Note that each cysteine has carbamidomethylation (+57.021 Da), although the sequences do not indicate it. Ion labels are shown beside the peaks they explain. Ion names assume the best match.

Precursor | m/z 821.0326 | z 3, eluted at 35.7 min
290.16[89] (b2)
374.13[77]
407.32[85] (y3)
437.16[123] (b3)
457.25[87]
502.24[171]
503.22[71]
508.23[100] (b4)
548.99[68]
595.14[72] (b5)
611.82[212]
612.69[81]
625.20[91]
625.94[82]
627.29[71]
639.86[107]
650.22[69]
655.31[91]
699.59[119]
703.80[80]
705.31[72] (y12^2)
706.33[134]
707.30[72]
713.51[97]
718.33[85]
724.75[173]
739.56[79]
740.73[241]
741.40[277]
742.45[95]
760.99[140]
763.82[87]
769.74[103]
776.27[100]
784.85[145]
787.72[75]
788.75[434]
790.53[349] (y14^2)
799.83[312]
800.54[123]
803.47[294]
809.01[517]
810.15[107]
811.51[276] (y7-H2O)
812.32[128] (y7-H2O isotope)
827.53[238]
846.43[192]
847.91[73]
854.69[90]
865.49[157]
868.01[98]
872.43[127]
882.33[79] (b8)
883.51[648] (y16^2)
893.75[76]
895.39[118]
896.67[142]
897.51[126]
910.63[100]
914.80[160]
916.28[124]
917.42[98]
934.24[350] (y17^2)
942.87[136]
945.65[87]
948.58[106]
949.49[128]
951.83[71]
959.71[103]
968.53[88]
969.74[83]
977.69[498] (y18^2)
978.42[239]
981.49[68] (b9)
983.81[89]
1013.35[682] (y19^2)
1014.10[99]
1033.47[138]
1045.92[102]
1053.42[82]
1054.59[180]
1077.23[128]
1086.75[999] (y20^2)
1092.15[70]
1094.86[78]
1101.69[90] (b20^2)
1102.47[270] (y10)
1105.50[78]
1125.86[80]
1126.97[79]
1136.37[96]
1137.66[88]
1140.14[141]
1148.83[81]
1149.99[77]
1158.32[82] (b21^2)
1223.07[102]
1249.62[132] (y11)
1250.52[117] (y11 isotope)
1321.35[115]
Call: CEM[Oxidation]ASTGEVACFGESIHTAFLK (confidence 0.99)
PTMs: oxidation on M3 | Molecular formula: C104H161N27O36S3 | Bond coverage: 13 of 21 | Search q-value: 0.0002 | Source protein: Carbamoyl-phosphate synthase [ammonia], mitochondrial (CPS1, A0A5F5PLR6) | Residues: 1343-1364 | Taxon: Equus caballus | Neutral mass: 2460.076 Da | Residues the ladder does not order: C1-E2, G7-E8, G13-A19

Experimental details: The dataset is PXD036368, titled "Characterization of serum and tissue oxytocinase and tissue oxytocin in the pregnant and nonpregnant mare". Species sampled: Equus caballus. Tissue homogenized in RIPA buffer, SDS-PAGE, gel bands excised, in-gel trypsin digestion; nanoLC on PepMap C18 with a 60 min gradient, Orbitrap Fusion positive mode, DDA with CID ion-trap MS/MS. The peptides result from digestion with trypsin. Recorded on Orbitrap Fusion. Fragment m/z values are accurate only to about 0.5.